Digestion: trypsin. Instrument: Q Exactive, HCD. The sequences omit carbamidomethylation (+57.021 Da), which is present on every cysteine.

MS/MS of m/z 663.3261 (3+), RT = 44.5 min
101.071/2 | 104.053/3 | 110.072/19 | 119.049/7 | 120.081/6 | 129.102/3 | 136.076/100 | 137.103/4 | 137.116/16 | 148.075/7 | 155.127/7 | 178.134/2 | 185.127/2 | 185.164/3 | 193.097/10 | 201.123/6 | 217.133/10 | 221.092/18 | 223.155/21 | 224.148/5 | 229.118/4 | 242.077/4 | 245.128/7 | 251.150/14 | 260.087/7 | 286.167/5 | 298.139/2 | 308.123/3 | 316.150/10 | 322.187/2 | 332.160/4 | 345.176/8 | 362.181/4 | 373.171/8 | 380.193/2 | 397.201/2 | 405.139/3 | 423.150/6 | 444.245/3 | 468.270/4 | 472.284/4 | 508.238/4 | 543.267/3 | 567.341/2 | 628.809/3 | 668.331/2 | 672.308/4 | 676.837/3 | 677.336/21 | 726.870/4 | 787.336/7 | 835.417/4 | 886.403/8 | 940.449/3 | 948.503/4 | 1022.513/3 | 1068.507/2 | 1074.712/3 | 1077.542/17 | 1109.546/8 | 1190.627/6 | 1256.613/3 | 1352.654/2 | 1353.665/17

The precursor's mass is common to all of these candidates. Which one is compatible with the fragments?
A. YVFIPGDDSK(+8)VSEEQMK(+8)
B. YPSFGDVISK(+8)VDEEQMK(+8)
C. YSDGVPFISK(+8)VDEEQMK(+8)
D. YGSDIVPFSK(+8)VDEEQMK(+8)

D (YGSDIVPFSK(+8)VDEEQMK(+8)).

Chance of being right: 0.99
Fragment matches: 101.071 -> Imm-Q; 104.053 -> Imm-M; 120.081 -> Imm-F; 136.076 -> Imm-Y; 137.116 -> y1-H2O+; 155.127 -> y1+; 193.097 -> a2+; 201.123 -> internal DI-CO; 217.133 -> internal PF-CO; 221.092 -> b2+; 224.148 -> internal SK(+8); 229.118 -> internal DI; 242.077 -> internal GSD-H2O; 245.128 -> internal PF; 260.087 -> internal GSD; 286.167 -> y2+; 298.139 -> internal SDI-H2O; 308.123 -> b3+; 316.150 -> internal SDI; 332.160 -> internal PFS; 373.171 -> internal GSDI; 397.201 -> y3-NH3+; 405.139 -> b4-H2O+; 423.150 -> b4+; 468.270 -> internal PFSK(+8); 543.267 -> y4+; 628.809 -> y10++; 668.331 -> y11-H2O++; 672.308 -> y5+; 677.336 -> y11++; 726.870 -> y12++; 787.336 -> y6+; 886.403 -> y7+; 1022.513 -> y8+; 1109.546 -> y9+; 1256.613 -> y10+; 1353.665 -> y11+